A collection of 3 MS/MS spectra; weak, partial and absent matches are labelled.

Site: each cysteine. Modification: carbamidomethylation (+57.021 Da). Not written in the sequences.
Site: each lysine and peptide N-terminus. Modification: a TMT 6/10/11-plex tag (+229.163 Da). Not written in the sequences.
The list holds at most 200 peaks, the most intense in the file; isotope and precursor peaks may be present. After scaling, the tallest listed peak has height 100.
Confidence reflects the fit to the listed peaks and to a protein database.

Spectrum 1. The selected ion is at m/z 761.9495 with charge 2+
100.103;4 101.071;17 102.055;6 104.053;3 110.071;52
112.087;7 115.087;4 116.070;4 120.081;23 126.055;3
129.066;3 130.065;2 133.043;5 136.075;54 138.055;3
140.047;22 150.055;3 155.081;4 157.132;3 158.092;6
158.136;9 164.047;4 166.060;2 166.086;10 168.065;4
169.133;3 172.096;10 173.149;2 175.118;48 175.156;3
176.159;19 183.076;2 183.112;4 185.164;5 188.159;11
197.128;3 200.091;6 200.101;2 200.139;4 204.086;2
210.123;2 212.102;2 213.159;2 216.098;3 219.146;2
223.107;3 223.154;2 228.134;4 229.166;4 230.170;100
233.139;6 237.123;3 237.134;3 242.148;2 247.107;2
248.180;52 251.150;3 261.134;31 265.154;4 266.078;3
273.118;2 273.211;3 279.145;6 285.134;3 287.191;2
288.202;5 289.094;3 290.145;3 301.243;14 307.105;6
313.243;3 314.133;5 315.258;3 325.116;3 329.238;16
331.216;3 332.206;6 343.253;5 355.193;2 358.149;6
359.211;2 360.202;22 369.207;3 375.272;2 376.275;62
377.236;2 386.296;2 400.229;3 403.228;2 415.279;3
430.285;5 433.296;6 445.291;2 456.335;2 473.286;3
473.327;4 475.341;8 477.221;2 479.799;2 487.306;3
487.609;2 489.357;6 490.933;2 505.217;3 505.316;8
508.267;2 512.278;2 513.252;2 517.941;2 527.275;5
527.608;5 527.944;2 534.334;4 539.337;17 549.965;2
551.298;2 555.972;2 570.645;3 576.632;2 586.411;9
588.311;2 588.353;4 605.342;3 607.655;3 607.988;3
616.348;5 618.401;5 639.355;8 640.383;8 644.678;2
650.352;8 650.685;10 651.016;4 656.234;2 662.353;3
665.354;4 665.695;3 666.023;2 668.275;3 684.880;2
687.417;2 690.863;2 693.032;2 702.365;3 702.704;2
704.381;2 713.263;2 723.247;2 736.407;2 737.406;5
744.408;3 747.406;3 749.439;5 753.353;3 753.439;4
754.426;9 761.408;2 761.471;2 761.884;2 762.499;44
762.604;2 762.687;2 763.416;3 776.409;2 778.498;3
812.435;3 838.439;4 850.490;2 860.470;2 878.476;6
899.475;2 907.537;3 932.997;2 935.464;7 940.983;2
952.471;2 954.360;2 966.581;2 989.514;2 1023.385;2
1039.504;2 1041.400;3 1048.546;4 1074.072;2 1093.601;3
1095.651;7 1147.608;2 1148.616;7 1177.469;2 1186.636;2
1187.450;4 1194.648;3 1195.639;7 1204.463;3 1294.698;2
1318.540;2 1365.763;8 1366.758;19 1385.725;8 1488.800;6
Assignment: VTGEEW[Trp->Kynurenin]LVK
Confidence: 40%
Also possible: n/a
Measured neutral mass: 1521.884 Da
Labelled peaks:
102.055,immonium E
230.170,cleaved tag
301.243,a1
329.238,b1
376.275,y1
430.285,b2
475.341,y2
487.306,b3
588.353,a4
616.348,b4
753.439,precursor-NH3++
778.498,y4
907.537,y5
935.464,b6
1048.546,b7
1093.601,y7
1147.608,b8
1194.648,y8

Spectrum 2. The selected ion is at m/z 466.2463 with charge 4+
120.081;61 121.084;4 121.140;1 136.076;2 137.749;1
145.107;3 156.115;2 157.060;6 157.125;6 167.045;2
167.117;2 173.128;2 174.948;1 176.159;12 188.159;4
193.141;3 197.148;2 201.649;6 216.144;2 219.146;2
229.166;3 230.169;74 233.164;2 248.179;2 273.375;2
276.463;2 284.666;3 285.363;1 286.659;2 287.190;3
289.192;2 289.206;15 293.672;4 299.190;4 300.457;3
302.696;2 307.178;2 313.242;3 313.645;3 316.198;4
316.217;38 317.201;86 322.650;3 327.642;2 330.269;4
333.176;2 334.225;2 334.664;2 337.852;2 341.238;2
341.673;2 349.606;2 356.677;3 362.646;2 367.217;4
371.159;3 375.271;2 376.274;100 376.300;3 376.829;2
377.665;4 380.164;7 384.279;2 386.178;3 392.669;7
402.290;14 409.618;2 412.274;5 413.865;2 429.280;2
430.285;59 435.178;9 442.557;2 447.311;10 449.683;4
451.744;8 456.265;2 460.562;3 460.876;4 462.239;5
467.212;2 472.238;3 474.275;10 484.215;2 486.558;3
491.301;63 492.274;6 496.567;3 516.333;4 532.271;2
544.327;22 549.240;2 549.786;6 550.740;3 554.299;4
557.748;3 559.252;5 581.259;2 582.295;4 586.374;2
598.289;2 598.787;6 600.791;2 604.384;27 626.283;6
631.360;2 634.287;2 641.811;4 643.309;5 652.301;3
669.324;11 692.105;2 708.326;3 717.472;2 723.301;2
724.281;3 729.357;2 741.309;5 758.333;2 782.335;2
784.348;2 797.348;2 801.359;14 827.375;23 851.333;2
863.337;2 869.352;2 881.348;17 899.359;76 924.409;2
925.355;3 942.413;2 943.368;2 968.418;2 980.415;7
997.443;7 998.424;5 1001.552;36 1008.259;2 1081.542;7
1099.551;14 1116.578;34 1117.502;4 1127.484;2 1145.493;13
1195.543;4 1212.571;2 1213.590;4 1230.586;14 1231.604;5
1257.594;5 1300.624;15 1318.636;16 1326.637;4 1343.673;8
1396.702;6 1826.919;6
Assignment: SLNSDDVFILDK, carrying a calcium ion in place of two protons (+37.947 Da) at an undetermined site
Confidence: 90%
Also possible: n/a
Protein: Gelsolin-like domain-containing protein (NEMVEDRAFT_v1g177729, A7RGU9)
Taxon: Nematostella vectensis
Measured neutral mass: 1860.956 Da
Labelled peaks:
120.081,immonium F
121.084,immonium F iso1
230.169,cleaved tag
289.206,a1
302.696,y3++
317.201,b1
376.274,y1
402.290,a2
412.274,b2-H2O
430.285,b2
474.275,y2-NH3
491.301,y2
516.333,a3
544.327,b3
586.374,y3-H2O
604.384,y3
631.360,b4
708.326,y10-NH3++
717.472,y4
881.348,b6-H2O
899.359,b6
980.415,b7-H2O
998.424,b7
1117.502,a8
1127.484,b8-H2O
1145.493,b8
1213.590,y8-H2O
1300.624,y9-H2O
1318.636,y9

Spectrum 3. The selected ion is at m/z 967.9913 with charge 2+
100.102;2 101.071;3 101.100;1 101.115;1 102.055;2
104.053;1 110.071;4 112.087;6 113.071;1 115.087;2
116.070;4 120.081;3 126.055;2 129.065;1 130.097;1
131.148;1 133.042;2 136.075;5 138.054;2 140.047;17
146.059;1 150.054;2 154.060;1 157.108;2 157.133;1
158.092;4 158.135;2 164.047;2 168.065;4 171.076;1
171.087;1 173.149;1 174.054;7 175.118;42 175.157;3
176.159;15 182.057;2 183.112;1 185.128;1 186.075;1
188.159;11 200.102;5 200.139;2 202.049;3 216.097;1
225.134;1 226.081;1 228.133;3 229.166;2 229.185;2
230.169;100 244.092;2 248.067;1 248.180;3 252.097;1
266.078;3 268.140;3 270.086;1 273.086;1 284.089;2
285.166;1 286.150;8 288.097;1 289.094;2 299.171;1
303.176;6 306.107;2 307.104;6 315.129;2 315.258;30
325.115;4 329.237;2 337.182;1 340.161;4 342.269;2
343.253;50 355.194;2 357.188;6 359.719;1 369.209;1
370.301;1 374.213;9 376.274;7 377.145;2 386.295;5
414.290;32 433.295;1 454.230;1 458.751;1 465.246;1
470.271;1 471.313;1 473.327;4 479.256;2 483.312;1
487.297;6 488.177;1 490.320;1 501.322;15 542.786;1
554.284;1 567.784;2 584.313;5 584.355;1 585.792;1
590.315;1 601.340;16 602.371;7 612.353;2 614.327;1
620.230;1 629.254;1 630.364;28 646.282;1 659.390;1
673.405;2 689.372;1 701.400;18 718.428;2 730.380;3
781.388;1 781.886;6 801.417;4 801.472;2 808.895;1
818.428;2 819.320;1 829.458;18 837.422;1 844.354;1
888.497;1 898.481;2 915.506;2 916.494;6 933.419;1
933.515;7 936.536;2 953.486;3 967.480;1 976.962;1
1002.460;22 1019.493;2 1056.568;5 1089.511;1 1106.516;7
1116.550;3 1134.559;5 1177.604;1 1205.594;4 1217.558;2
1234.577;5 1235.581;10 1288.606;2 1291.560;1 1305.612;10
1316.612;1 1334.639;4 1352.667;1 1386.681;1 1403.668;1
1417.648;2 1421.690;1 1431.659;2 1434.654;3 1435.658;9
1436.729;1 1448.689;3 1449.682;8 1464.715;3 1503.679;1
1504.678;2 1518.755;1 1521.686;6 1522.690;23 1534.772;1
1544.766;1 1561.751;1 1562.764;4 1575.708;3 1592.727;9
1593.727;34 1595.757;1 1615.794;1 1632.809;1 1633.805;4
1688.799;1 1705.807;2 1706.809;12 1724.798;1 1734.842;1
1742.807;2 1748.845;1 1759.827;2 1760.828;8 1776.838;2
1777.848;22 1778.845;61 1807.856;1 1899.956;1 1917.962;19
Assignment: LASEAQSW[Dioxidation]AENLAQR
Confidence: 90%
Also possible: n/a
PTMs: dioxidation on W8
Theoretical neutral mass: 1933.9697 Da
Measured neutral mass: 1933.968 Da
Order not shown by the fragments: none
Labelled peaks:
101.071,immonium Q
102.055,immonium E
112.087,immonium R-NH3
131.148,tag reporter
157.108,y1-H2O
157.133,internal-LA-CO
158.092,y1-NH3
175.118,y1
185.128,internal-LA
200.102,internal-AQ
200.139,internal-NL-CO
216.097,internal-QS
226.081,internal-EN-H2O
228.133,internal-NL
230.169,cleaved tag
244.092,internal-EN
285.166,y2-H2O
286.150,y2-NH3
288.097,internal-SW[Dioxidation]-H2O
299.171,internal-NLA
303.176,y2
306.107,internal-SW[Dioxidation]
315.129,internal-AEN
315.258,a1
343.253,b1
357.188,y3-NH3
374.213,y3
377.145,internal-SW[Dioxidation]A
386.295,a2
414.290,b2
470.271,y4-NH3
473.327,a3
483.312,b3-H2O
487.297,y4
501.322,b3
584.313,y5-NH3
601.340,y5
602.371,a4
612.353,b4-H2O
630.364,b4
673.405,a5
701.400,b5
730.380,y6
801.417,y7
829.458,b6
888.497,a7
898.481,b7-H2O
916.494,b7
1002.460,y8-NH3
1019.493,y8
1106.516,y9
1116.550,b8-H2O
1134.559,b8
1177.604,a9
1205.594,b9
1217.558,y10-NH3
1234.577,y10
1305.612,y11
1334.639,b10
1431.659,b11-NH3
1434.654,y12
1448.689,b11
1503.679,y13-H2O
1521.686,y13
1561.751,b12
1575.708,y14-NH3
1592.727,y14
1632.809,b13

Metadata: Sample origin: Nematostella vectensis. Proteins were proteolysed with trypsin. MS/MS acquired on Q Exactive.